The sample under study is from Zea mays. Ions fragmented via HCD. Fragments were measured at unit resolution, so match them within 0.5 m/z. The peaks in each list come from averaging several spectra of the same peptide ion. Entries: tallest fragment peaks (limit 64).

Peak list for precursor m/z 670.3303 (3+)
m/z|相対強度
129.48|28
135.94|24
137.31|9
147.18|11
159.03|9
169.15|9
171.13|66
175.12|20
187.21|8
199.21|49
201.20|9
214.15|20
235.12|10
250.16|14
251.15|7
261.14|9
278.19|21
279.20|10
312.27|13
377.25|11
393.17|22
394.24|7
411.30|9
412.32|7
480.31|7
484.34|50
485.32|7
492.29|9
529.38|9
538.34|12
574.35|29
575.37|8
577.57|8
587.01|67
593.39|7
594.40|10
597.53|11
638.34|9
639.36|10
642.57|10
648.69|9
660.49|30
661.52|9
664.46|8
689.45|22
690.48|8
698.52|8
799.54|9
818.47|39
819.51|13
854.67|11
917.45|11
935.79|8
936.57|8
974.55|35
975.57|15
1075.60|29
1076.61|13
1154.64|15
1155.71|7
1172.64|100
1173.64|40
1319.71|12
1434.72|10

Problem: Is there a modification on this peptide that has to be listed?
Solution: Nope.

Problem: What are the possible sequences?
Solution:
#1 VVVNYDFPTGVEDYVHR [0.99]

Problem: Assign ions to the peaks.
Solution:
ion	m/z
y1	175.12
y2	312.27
y3	411.30
y4	574.35
y5	689.45
y6	818.47
y7	917.45
y8	974.55
y9	1075.60
y9^2+	538.34
y10	1172.64
y10^2+	587.01
y11	1319.71
y11^2+	660.49
y12	1434.72
y13^2+	799.54
b2	199.21
b4	412.32
y9-H2O^2+	529.38
y10-H2O	1154.64
a2	171.13
p-H2O^3+	664.46
y8 M+1	975.57
y9 M+1	1076.61
y10-H2O M+1	1155.71
y10 M+1	1173.64

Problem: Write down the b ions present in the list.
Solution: b2 and b4.

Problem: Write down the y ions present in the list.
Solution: y1, y2, y3, y4, y5, y6, y7, y8, y9, y10, y11, y12 and y13.

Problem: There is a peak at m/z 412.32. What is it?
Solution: m/z: 412.32 | Ion: b4 | Description: the first 4 residues (VVVN), charge 1+